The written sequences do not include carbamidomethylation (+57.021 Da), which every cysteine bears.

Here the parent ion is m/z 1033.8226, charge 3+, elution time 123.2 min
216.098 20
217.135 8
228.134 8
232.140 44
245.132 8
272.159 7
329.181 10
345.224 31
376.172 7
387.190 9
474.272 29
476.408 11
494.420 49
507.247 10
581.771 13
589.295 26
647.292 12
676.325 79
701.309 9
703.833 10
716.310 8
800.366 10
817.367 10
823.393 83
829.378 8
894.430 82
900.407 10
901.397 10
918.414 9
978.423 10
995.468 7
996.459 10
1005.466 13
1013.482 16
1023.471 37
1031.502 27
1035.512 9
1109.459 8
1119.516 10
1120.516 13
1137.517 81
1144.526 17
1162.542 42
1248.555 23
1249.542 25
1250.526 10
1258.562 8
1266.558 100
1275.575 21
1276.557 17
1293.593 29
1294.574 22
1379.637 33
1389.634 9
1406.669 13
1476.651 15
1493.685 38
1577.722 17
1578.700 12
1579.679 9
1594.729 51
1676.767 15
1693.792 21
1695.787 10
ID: AISDSQNTTLMMIVTNLENEAFSDELGR
ID confidence: very high
Close rivals: n/a
Molecular formula: C129H211N35O49S2; Calculated mass: 3098.4536 Da; Error: -2.5 ppm; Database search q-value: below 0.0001; Observed mass: 3098.446 Da
Assigned peaks:
216.098 20 int. SQ
217.135 8 int. LM-CO
228.134 8 int. NL
232.140 44 y2
245.132 8 int. LM
272.159 7 b3
329.181 10 int. TNL
345.224 31 y3
376.172 7 int. LMM
387.190 9 b4
474.272 29 y4
476.408 11 unassigned
494.420 49 unassigned
507.247 10 unassigned
581.771 13 unassigned
589.295 26 y5
647.292 12 unassigned
676.325 79 y6
701.309 9 unassigned
703.833 10 unassigned
716.310 8 unassigned
800.366 10 unassigned
817.367 10 b8
823.393 83 y7
829.378 8 unassigned
894.430 82 y8
900.407 10 b9-H2O
901.397 10 b9-NH3
918.414 9 b9
978.423 10 unassigned
995.468 7 unassigned
996.459 10 unassigned
1005.466 13 y9-H2O
1013.482 16 b10-H2O
1023.471 37 y9
1031.502 27 b10
1035.512 9 unassigned
1109.459 8 unassigned
1119.516 10 y10-H2O
1120.516 13 y10-H2O M+1
1137.517 81 y10
1144.526 17 b11-H2O
1162.542 42 b11
1248.555 23 y11-H2O
1249.542 25 y11-NH3
1250.526 10 unassigned
1258.562 8 unassigned
1266.558 100 y11
1275.575 21 b12-H2O
1276.557 17 b12-NH3
1293.593 29 b12
1294.574 22 unassigned
1379.637 33 y12
1389.634 9 b13-NH3
1406.669 13 b13
1476.651 15 y13-NH3
1493.685 38 y13
1577.722 17 y14-NH3
1578.700 12 unassigned
1579.679 9 unassigned
1594.729 51 y14
1676.767 15 y15-NH3
1693.792 21 y15
1695.787 10 unassigned

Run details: The sample was sourced from Bacillus atrophaeus ATCC 9372. Experimental condition: strain: ATCC 9372; material: spores; extract: SDS-PAGE single band, trypsin digest. Proteins were proteolysed with trypsin. These spectra were measured on Q Exactive HF.